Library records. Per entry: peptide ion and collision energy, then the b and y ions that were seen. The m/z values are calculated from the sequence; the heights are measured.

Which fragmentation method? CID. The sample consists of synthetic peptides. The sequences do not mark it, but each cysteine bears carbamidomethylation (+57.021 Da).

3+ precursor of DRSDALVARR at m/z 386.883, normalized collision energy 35
175.119; 18 [y1]
251.166; 13 [y4^2+]
272.135; 3 [b2]
307.708; 8 [y5^2+]
343.227; 100 [y6^2+]
359.167; 8 [b3]
400.741; 3 [y7^2+]
402.257; 16 [y3]
444.257; 32 [y8^2+]
474.194; 39 [b4]
492.765; 26 [b9^2+]
501.326; 16 [y4]
545.231; 21 [b5]
658.315; 21 [b6]

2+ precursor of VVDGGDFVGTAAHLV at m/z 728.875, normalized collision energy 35
314.171; 5 [b3]
368.229; 10 [y3]
371.193; 2 [b4]
428.214; 4 [b5]
439.266; 9 [y4]
457.758; 3 [y9^2+]
510.303; 25 [y5]
515.272; 5 [y10^2+]
543.241; 13 [b6]
543.783; 4 [y11^2+]
572.293; 5 [y12^2+]
611.351; 13 [y6]
613.794; 27 [b13^2+]
629.807; 38 [y13^2+]
668.373; 100 [y7]
670.336; 46 [b14^2+]
679.341; 28 [y14^2+]
690.309; 59 [b7]
767.441; 35 [y8]
789.378; 40 [b8]
846.399; 4 [b9]
914.509; 25 [y9]
947.447; 13 [b10]
1018.484; 9 [b11]
1029.536; 15 [y10]
1086.558; 12 [y11]
1089.521; 8 [b12]
1143.579; 12 [y12]
1226.580; 6 [b13]
1258.606; 52 [y13]
1357.675; 2 [y14]

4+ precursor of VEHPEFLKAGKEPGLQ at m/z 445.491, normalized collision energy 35
147.076; 3 [y1]
229.118; 3 [b2]
296.640; 6 [b5^2+]
327.512; 1 [b8^3+]
351.191; 3 [b9^3+]
366.177; 40 [b3]
370.174; 4 [b6^2+]
400.219; 4 [y8^2+]
412.896; 9 [b11^3+]
414.235; 8 [y4]
426.716; 48 [b7^2+]
455.910; 5 [b12^3+]
463.230; 1 [b4]
471.929; 100 [y13^3+]
488.261; 4 [b13^3+]
490.764; 5 [b8^2+]
507.268; 4 [b14^3+]
517.616; 14 [y14^3+]
520.809; 4 [y10^2+]
526.282; 3 [b9^2+]
543.277; 4 [y5]
544.963; 60 [b15^3+]
554.793; 87 [b10^2+]
560.630; 73 [y15^3+]
592.273; 1 [b5]
594.343; 16 [y11^2+]
618.840; 5 [b11^2+]
683.362; 4 [b12^2+]
707.390; 9 [y13^2+]
728.394; 1 [y7]
739.341; 17 [b6]
852.425; 9 [b7]